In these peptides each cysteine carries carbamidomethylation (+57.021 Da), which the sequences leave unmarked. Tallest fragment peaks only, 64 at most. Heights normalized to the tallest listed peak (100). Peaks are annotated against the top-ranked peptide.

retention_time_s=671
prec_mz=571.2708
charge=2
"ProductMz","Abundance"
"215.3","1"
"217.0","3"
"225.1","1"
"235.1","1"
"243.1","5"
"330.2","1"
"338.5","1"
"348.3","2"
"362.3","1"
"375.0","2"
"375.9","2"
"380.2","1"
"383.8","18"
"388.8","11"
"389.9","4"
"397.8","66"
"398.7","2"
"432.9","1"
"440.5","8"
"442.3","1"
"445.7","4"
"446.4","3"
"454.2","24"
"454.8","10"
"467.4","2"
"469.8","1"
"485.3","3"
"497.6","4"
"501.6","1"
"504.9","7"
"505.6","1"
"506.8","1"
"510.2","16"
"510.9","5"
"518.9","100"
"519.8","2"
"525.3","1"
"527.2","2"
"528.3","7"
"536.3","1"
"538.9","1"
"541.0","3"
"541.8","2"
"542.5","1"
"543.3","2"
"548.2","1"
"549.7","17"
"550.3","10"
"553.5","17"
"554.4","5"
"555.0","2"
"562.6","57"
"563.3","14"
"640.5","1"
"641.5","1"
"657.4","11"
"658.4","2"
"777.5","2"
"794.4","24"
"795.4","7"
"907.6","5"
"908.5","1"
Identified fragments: [(485.3, "y4"), (657.4, "b5"), (794.4, "b6 +H"), (397.8, "b6(2+)"), (907.6, "b7 +I"), (518.9, "b8(2+) +E"), (217.0, "y2-H2O"), (467.4, "y4-H2O"), (553.5, "b4-NH3"), (562.6, "prec-H2O(2+)"), (658.4, "b5 isotope"), (795.4, "b6 isotope"), (908.5, "b7 isotope")]
Peptide call: [Carbamyl]-RQNQSHIES
Conf.: 75%
Other candidates: none found
Precursor neutral mass: 1140.527 Da

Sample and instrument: Sample from Bacillus subtilis subsp. subtilis str. 168. The sample: strain: 168 trp+; material: cells; extract: Lys-C digest; method: LTQ Orbitrap Elite, CID. The fragmentation method was CID. Fragment masses are of low resolution, good to about 0.5 m/z.